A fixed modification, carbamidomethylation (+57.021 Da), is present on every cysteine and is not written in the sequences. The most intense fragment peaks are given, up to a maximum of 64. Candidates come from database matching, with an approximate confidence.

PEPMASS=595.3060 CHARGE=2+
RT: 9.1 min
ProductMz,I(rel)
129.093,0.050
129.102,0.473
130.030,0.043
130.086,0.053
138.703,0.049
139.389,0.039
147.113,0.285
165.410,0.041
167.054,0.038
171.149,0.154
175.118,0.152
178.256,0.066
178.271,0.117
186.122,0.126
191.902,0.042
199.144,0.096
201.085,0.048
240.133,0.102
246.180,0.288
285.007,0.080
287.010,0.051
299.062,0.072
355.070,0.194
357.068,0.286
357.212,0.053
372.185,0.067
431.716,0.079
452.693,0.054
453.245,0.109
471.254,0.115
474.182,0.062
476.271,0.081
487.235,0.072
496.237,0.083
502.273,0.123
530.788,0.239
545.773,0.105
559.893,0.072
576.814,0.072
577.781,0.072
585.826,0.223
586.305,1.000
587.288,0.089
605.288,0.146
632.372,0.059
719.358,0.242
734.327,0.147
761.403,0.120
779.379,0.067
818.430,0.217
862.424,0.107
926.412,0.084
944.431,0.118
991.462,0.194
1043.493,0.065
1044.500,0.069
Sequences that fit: {"EGGKVNETEVK": 0.99}
Modifications: none
Matched intensity: 53%
Backbone bonds with an ion: 7 of 10
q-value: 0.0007
Protein's organism: Mus musculus
Measured neutral mass: 1188.597 Da
Peak assignments: y1+ at 147.113, y2+ at 246.180, y4+ at 476.271, y6+ at 719.358, y7+ at 818.430, y9++ at 502.273, y10++ at 530.788, b4+ at 372.185, b5+ at 471.254, b9+ at 944.431, b10+ at 1043.493, y1-H2O+ at 129.102, y1-NH3+ at 130.086, y3-H2O+ at 357.212, b5-H2O+ at 453.245, b9-H2O+ at 926.412, precursor-H2O++ at 586.305, internal GK at 186.122, internal NETE at 474.182, b10+ 13C at 1044.500

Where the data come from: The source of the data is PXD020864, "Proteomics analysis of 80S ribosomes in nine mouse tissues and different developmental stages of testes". Origin (species): Mus musculus. The study profiles the protein composition of 80S monosomes purified from nine adult mouse tissues to look for tissue-specific ribosome heterogeneity. It also profiles testes at 1, 2, 3 and 4 weeks after birth to follow ribosome composition during testis development. 80S monosomes isolated; proteins extracted in urea buffer, trypsin digested, desalted on tC18 Sep-Pak; nanoLC (Easy-nLC 1200, PepMap C18 trap and 25 cm analytical column) coupled to Orbitrap Fusion Lumos. The digest was prepared with trypsin. The mass spectrometer used was Orbitrap Fusion Lumos, with HCD as the fragmentation method.